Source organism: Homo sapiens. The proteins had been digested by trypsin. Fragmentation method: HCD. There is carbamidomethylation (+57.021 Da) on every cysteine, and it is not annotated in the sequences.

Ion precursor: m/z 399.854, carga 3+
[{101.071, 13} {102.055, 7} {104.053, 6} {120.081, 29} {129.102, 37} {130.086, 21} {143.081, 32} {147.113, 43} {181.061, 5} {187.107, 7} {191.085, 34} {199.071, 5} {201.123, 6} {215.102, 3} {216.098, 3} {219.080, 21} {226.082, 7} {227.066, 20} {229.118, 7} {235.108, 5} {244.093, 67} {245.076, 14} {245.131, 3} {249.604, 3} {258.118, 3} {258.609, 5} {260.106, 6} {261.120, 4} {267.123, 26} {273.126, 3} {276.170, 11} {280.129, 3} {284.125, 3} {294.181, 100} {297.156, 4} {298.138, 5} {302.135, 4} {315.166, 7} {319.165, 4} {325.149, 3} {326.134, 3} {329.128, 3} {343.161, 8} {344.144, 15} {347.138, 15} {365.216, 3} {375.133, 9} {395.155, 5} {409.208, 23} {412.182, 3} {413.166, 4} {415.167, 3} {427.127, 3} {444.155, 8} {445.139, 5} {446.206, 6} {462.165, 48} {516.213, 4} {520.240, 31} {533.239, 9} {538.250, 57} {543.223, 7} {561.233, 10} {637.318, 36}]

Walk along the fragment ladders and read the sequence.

The 3+ precursor ion, m/z 399.854, has neutral mass 1196.540 Da.

Starting from water plus a proton (19.018), the y series reads from the C-terminus:
y1 147.113: +128.095 = K
y2 294.181: +147.068 = F
y3 409.208: +115.027 = D
y4 538.250: +129.042 = E
y5 637.318: +99.068 = V
From the last y ion to the intact peptide (MH+): 560.23 = residues left unassigned

b ions read from the N-terminal end; the starting point is a proton (1.007):
b2 219.080: +218.073 = a gap, perhaps A + M(+15.99), or M + S
b3 347.138: +128.058 = Q
b4 462.165: +115.027 = D
b5 561.233: +99.068 = V

That gives [218.073]QDVVEDFK; these steps do not settle the rest.

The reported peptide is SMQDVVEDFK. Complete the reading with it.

218.073 = SM (calculated 218.073)
Calculated mass 1196.538 Da; observed 1196.540 Da.

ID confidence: near certain
Assigned peaks: 101.071 [imm Q], 102.055 [imm E], 104.053 [imm M], 120.081 [imm F], 129.102 [y1-H2O], 130.086 [y1-NH3], 147.113 [y1], 187.107 [int DV-CO], 191.085 [a2], 201.123 [int VE-CO], 215.102 [int DV], 216.098 [int QD-CO], 219.080 [b2], 227.066 [int ED-H2O], 229.118 [int VE], 244.093 [int QD], 245.076 [int ED], 260.106 [int MQ], 276.170 [y2-H2O], 294.181 [y2], 319.165 [y5++], 326.134 [int VED-H2O], 329.128 [b3-H2O], 343.161 [int QDV], 344.144 [int VED], 347.138 [b3], 375.133 [int MQD], 409.208 [y3], 444.155 [b4-H2O], 445.139 [b4-NH3], 462.165 [b4], 520.240 [y4-H2O], 533.239 [a5], 538.250 [y4], 543.223 [b5-H2O], 561.233 [b5], 637.318 [y5]